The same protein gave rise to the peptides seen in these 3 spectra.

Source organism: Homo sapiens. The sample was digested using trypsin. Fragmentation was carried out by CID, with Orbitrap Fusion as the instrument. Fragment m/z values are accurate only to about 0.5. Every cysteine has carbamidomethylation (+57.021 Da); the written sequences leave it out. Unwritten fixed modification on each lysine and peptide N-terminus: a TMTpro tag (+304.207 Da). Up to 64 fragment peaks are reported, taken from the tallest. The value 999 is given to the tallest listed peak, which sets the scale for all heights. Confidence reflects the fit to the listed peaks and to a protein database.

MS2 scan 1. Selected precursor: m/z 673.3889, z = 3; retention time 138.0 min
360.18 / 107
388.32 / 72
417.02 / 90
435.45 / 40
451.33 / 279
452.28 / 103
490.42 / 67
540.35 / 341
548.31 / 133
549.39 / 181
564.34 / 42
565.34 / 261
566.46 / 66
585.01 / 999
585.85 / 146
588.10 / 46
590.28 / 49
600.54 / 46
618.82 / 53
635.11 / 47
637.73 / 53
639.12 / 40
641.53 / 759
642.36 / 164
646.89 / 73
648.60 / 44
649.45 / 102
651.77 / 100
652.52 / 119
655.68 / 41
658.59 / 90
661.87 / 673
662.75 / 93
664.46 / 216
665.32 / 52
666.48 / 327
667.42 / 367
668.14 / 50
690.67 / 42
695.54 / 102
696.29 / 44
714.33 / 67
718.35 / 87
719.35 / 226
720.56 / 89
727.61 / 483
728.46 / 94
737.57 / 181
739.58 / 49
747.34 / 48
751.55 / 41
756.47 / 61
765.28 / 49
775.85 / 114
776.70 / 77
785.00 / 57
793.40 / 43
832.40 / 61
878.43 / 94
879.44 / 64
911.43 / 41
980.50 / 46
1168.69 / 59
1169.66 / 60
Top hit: GILYCSVALATNK
Chance of being right: 0.99
Fragment matches: y1 at 451.33, y2 at 565.34, y3 at 666.48, y4 at 737.57, b4 at 751.55, b5 at 911.43, b7++ at 549.39, b8 at 1168.69, b8++ at 585.01, b9++ at 641.53, b11++ at 727.61, y2-NH3 at 548.31, y3-NH3 at 649.45, b6-H2O at 980.50, b7-H2O++ at 540.35, b11-H2O++ at 718.35, precursor-H2O+++ at 667.42, y1 M+1 at 452.28, y2 M+1 at 566.46

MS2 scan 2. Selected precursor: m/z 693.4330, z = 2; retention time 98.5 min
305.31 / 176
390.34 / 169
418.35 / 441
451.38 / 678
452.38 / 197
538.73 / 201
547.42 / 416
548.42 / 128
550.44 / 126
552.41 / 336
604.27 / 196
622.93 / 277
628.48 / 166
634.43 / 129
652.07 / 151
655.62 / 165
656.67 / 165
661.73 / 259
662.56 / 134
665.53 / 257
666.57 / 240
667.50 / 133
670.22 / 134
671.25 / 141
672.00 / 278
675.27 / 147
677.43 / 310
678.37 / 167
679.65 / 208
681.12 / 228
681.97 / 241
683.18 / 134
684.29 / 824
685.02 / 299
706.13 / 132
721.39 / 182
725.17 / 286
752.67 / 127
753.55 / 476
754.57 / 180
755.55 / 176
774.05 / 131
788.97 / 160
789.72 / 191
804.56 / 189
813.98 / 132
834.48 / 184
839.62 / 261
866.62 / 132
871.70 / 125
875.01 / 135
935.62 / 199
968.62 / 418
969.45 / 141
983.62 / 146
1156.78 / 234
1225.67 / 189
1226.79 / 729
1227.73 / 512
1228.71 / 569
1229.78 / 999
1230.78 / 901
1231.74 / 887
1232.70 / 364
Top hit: IESSLTK
Chance of being right: 0.99
Fragment matches: y1 at 451.38, y2 at 552.41, y3 at 665.53, y4 at 752.67, y5 at 839.62, y6 at 968.62, b1 at 418.35, b2 at 547.42, b3 at 634.43, b4 at 721.39, b5 at 834.48, b6 at 935.62, a1 at 390.34, precursor-H2O++ at 684.29, y1 M+1 at 452.38, b2 M+1 at 548.42, y6 M+1 at 969.45

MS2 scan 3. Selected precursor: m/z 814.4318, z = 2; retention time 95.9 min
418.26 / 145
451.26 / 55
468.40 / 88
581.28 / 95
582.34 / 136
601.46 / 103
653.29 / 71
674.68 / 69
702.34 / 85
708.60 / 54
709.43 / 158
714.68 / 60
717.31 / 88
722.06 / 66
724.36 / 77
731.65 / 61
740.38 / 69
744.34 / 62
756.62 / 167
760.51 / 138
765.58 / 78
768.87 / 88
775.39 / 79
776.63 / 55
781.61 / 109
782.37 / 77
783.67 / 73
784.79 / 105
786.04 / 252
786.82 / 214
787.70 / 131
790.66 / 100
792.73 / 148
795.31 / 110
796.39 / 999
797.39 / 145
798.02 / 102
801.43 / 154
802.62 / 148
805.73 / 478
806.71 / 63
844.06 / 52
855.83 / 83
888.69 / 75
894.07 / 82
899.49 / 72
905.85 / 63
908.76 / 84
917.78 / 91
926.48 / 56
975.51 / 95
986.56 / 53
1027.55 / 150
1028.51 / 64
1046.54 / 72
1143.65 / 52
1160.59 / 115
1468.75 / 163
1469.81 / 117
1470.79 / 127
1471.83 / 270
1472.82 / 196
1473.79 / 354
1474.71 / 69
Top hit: YNASSVTPESLR
Chance of being right: 0.99
Fragment matches: y5 at 601.46, y6 at 702.34, y7 at 801.43, y9 at 975.51, y10 at 1046.54, y11 at 1160.59, b1 at 468.40, b2 at 582.34, b3 at 653.29, b4 at 740.38, b6 at 926.48, b7 at 1027.55, y11-NH3 at 1143.65, precursor-H2O++ at 805.73

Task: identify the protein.
Copper-transporting ATPase 1 (ATP7A, Q04656).

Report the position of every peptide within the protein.
YNASSVTPESLR (321-332), IESSLTK (582-588), GILYCSVALATNK (591-603).

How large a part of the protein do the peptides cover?
32/1500 residues (2%).